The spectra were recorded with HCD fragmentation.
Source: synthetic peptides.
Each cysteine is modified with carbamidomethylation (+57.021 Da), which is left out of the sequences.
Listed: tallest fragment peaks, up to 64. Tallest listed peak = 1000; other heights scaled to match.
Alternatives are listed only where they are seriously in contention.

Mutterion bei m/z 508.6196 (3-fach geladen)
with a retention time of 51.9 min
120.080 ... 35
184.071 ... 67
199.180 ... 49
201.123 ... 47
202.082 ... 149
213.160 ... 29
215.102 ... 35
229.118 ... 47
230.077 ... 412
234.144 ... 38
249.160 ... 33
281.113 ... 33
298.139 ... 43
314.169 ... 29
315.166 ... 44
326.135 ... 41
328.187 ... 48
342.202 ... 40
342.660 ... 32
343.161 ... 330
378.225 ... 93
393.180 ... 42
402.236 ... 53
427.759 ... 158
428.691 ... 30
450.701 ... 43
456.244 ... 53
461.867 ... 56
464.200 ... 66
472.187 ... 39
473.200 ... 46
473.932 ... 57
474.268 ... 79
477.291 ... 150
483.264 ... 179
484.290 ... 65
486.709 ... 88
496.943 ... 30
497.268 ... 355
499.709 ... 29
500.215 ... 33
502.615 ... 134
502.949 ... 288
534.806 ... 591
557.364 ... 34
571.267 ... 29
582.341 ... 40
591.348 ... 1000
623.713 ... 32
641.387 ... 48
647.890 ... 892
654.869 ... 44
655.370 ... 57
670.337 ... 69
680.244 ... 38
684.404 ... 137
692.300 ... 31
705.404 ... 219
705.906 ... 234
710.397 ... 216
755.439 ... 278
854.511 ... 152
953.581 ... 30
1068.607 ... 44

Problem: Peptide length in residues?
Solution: 14 residues long.

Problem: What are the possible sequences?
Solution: NDLLDVVASIHLSK - high, 99%

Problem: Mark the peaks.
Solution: y2 (234.144) | y4 (484.290) | y6 (684.404) | y7 (755.439) | y7^2 (378.225) | y8 (854.511) | y8^2 (427.759) | y9 (953.581) | y9^2 (477.291) | y10 (1068.607) | y10^2 (534.806) | y11^2 (591.348) | y12^2 (647.890) | y13^2 (705.404) | b2 (230.077) | b3 (343.161) | b4 (456.244) | b5 (571.267) | b6 (670.337) | y11-H2O^2 (582.341) | b3-NH3 (326.135) | a2 (202.082) | a3 (315.166) | prec-H2O^3 (502.615) | prec-NH3^3 (502.949) | int(SI) (201.123) | int(DV) (215.102) | int(DL) (229.118) | int(DVV) (314.169) | int(LDV) (328.187) | int(DLL) (342.202) | y13^2 iso1 (705.906)